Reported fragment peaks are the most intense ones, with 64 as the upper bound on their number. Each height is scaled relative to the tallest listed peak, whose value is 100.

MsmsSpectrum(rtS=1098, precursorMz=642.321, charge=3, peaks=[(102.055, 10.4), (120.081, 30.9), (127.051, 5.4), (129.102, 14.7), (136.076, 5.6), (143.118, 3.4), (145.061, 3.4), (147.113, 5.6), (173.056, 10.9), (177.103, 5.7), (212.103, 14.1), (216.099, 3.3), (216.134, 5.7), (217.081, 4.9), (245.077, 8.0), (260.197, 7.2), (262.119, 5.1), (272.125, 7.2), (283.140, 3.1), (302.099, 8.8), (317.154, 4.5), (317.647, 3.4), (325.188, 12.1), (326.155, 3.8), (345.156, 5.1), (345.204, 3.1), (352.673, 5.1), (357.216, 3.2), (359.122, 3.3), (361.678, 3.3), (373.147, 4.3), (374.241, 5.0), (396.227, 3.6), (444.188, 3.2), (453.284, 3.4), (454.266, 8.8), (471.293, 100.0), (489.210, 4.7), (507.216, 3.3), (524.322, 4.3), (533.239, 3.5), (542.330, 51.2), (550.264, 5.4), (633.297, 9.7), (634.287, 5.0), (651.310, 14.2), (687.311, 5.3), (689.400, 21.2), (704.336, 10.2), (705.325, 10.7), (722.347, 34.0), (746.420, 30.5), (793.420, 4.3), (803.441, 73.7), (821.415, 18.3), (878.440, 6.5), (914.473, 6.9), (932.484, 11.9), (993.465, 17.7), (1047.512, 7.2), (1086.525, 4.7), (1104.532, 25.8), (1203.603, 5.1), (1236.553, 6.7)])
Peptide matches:
- SKGYNTAVGDEGGFAPNLK (secure)
Molecular formula: C84H129N23O29
Share of listed intensity explained: 94%
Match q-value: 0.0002
From protein: Enolase (eno, Q9KPC5)
Protein's organism: Vibrio cholerae
Neutral mass: 1923.941 Da
Order taken from the database: S1-K2, G3-N5
Identified fragments: imm E 102.055, imm F 120.081, y1-H2O+ 129.102, imm Y 136.076, int(GD-CO) 145.061, y1+ 147.113, int(GD) 173.056, int(PN) 212.103, int(NT) 216.099, b2+ 216.134, int(DE-CO) 217.081, int(DE) 245.077, y2+ 260.197, int(GGF) 262.119, int(VGD) 272.125, int(APN) 283.140, int(GDE) 302.099, b6-H2O++ 317.154, b6-NH3++ 317.647, int(PNL) 325.188, b6++ 326.155, y6++ 345.204, b7-H2O++ 352.673, y3-NH3+ 357.216, int(GDEG) 359.122, b7++ 361.678, y3+ 374.241, int(APNL) 396.227, y4-H2O+ 453.284, y4-NH3+ 454.266, y4+ 471.293, b5-NH3+ 533.239, y5+ 542.330, b5+ 550.264, b6-H2O+ 633.297, b6-NH3+ 634.287, b6+ 651.310, y6+ 689.400, b7-H2O+ 704.336, b7-NH3+ 705.325, b7+ 722.347, y7+ 746.420, a8+ 793.420, y8+ 803.441, b8+ 821.415, b9+ 878.440, y9-H2O+ 914.473, y9+ 932.484, b10+ 993.465, y10+ 1047.512, y11-H2O+ 1086.525, y11+ 1104.532, y12+ 1203.603, b13+ 1236.553

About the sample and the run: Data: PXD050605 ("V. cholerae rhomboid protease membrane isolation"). Sample species: Vibrio cholerae O1 biovar El Tor str. N16961. Conditions of this sample: strain: N16961; material: membrane fraction; fraction: gel band 10. The proteins were cleaved with trypsin. What were the spectra measured on? Orbitrap Fusion Lumos.